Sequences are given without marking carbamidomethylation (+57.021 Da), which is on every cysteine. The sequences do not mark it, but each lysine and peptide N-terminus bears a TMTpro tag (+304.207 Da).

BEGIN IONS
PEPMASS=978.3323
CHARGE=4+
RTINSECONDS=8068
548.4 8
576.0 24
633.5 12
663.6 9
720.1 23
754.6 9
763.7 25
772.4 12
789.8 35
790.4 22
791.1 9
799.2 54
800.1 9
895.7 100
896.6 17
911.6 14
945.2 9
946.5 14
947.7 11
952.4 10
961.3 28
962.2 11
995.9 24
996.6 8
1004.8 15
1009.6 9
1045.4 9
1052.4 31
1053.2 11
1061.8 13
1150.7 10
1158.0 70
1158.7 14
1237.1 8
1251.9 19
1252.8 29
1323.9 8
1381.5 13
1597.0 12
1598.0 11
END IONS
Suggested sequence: VKTPSFGISAPQVSIPDVNVN[+0.9840]LKGPK
Probability: 70%
Could also be: VKTPSFGISAPQVSIPDVN[+0.9840]VNLKGPK - 15%
Protein match: Neuroblast differentiation-associated protein AHNAK (AHNAK, Q09666)
Residues: 5182-5207
Taxon: Homo sapiens
Neutral mass: 3909.300 Da
Peak assignments under the best match: 548.4 y2, 1150.7 y5, 576.0 y5++, 633.5 y6++, 789.8 y9++, 895.7 y11++, 1045.4 y14++, 1158.0 y16++, 772.4 y16+++, 1237.1 y18++, 663.6 b7++, 720.1 b8++, 763.7 b9++, 1597.0 b10, 799.2 b10++, 911.6 b12++, 961.3 b13++, 1004.8 b14++, 1251.9 b6-NH3, 1052.4 b15-H2O++, 995.9 y13++ or b14-H2O++, 1598.0 b10 isotope

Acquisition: Biological source: Homo sapiens. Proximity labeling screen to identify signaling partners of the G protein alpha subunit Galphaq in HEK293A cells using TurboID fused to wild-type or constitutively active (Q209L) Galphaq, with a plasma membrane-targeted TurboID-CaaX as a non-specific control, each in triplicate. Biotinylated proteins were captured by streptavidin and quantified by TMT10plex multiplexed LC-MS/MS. Enzyme used for proteolysis: trypsin. Fragmentation by CID; spectra measured on Orbitrap Fusion. Fragment tolerance: 0.5 m/z.